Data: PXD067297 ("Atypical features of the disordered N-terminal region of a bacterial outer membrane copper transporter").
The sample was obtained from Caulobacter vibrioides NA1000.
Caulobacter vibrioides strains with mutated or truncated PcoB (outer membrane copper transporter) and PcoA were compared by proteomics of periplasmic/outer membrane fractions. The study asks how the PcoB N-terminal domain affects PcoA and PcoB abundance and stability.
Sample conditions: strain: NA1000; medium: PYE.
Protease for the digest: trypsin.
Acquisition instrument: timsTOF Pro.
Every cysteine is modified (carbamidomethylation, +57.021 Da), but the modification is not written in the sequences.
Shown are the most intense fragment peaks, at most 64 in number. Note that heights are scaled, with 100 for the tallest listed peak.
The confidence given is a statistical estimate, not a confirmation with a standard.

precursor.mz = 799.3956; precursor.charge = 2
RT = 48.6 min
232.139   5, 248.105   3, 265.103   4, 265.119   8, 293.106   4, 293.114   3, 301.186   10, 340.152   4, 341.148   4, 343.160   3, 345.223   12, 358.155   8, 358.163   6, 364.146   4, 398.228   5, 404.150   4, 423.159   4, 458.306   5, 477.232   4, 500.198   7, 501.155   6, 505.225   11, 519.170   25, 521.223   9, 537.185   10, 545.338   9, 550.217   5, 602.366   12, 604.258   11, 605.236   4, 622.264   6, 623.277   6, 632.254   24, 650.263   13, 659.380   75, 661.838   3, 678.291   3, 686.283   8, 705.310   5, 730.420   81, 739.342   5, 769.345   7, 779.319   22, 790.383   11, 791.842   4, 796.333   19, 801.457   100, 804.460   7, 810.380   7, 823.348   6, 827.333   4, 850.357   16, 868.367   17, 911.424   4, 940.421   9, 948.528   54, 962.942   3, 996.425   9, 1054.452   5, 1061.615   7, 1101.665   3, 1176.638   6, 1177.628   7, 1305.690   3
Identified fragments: 232.139 [y2 +GR] | 345.223 [y3 +L] | 458.306 [y4 +I] | 545.338 [y5 +S] | 602.366 [y6 +G] | 659.380 [y7 +G] | 730.420 [y8 +A] | 801.457 [y9 +A] | 948.528 [y10 +F] | 1061.615 [y11 +L] | 1176.638 [y12 +D] | 1305.690 [y13 +E] | 293.114 [b2 +EY] | 537.185 [b4 +ED] | 650.263 [b5 +L] | 868.367 [b7 +FA] | 996.425 [b9 +AG] | 404.150 [b3-H2O] | 519.170 [b4-H2O] | 632.254 [b5-H2O] | 779.319 [b6-H2O] | 850.357 [b7-H2O] | 265.119 [a2] | 790.383 [parent-H2O 2+] | 340.152 [int(EDL-H2O)] | 358.163 [int(EDL)] | 521.223 [int(YEDL)]
Hits:
* EYEDLFAAGGSILGR: 0.99
Modifications: none
Formula: C71H108N18O24
Bond coverage: 12 of 14
Protein: Phosphomannomutase/phosphoglucomutase (CCNA_02347, A0A0H3CAF5)
Order not shown by the fragments: E1-Y2, G14-R15